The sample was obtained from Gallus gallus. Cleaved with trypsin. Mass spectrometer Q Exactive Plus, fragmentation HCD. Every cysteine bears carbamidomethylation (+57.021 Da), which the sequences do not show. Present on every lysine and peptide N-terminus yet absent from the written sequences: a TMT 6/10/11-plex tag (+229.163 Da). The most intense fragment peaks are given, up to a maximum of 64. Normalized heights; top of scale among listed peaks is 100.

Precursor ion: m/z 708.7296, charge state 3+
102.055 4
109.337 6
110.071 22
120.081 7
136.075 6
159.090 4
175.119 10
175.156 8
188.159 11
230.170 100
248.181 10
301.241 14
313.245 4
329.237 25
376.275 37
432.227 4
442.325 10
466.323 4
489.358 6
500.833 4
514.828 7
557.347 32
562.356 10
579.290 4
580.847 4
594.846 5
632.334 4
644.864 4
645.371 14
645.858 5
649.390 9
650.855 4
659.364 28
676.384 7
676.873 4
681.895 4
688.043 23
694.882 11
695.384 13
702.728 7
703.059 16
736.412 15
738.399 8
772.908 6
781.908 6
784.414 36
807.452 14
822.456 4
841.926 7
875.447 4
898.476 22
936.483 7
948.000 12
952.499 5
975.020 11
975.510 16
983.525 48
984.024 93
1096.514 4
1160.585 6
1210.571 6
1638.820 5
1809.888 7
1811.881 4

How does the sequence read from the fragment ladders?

With a charge of 3+, the precursor at m/z 708.7296 amounts to 2123.167 Da as a neutral molecule.

y-ion ladder, read starting at the C-terminus, from H2O plus a proton (19.018):
y1 376.275: +357.257 = K(+229.16)
y2 562.356: +186.081 = W
y3 649.390: +87.034 = S
y4 736.412: +87.022 = S
y5 807.452: +71.040 = A
y6 936.483: +129.031 = E
y7 1096.514: +160.031 = C(+57.02)
y8 1210.571: +114.057 = N
How far from the last y ion to MH+? 913.60 = an open gap

b ladder as read from the N-terminus, with a proton (1.007) as the base:
b1 329.237: +328.230 = V with the terminal +229.16
b2 442.325: +113.088 = L/I
b3 557.347: +115.022 = D

Joining the ladders at b 557.347 and y 1210.571: 357.26 = K(+229.16)

The match is VIDKNCEASSWK (calculated mass 2123.165 Da). Telling L from I takes more than these masses.

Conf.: high
Fragment ions: 376.275 is y1; 562.356 is y2; 649.390 is y3; 736.412 is y4; 807.452 is y5; 936.483 is y6; 1096.514 is y7; 1210.571 is y8; 784.414 is y9²⁺; 841.926 is y10²⁺; 898.476 is y11²⁺; 329.237 is b1; 442.325 is b2; 557.347 is b3; 514.828 is b5²⁺; 594.846 is b6²⁺; 659.364 is b7²⁺; 694.882 is b8²⁺; 738.399 is b9²⁺; 781.908 is b10²⁺; 650.855 is b7-NH3²⁺; 772.908 is b10-H2O²⁺; 301.241 is a1; 702.728 is p-H2O³⁺; 703.059 is p-NH3³⁺; 632.334 is KNC internal; 102.055 is imm E; 159.090 is imm W; 230.170 is whole tag; 695.384 is b8²⁺ M+1